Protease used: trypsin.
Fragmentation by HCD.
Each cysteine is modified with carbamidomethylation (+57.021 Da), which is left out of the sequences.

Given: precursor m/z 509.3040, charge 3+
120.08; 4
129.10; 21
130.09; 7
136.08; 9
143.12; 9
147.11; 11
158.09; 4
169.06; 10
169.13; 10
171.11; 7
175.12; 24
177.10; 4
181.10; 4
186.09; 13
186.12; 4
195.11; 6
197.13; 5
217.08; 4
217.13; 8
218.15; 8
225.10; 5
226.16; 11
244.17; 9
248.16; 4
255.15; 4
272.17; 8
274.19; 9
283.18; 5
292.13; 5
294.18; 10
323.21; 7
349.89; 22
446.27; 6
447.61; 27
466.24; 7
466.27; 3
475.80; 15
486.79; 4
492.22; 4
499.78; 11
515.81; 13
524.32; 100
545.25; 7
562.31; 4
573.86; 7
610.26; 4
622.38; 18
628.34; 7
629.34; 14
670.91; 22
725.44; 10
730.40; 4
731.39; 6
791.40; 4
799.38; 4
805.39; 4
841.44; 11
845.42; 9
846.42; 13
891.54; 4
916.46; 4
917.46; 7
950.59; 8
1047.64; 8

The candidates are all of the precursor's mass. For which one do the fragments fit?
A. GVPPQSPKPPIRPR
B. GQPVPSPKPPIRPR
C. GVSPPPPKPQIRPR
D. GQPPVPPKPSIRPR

The answer is D, GQPPVPPKPSIRPR. Matching the b and y ions to the spectrum gives 4 for A, 7 for B, 2 for C and 11 for D.

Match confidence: 0.99
Peak annotations: y(9)²⁺ at 524.32, y(12)³⁺ at 447.61, y(1) at 175.12, y(12)²⁺ at 670.91, y(11)²⁺ at 622.38, y(8)²⁺ at 475.80, b(2) at 186.09, y(9)-NH3²⁺ at 515.81, PK internal at 226.16, b(2)-NH3 at 169.06, PPV internal at 294.18, PV-CO internal at 169.13, y(6) at 725.44, y(2) at 272.17, y(9) at 1047.64, y(8) at 950.59, y(10)²⁺ at 573.86, PPK internal at 323.21, PP internal at 195.11, PV internal at 197.13, a(2) at 158.09, a(3) at 255.15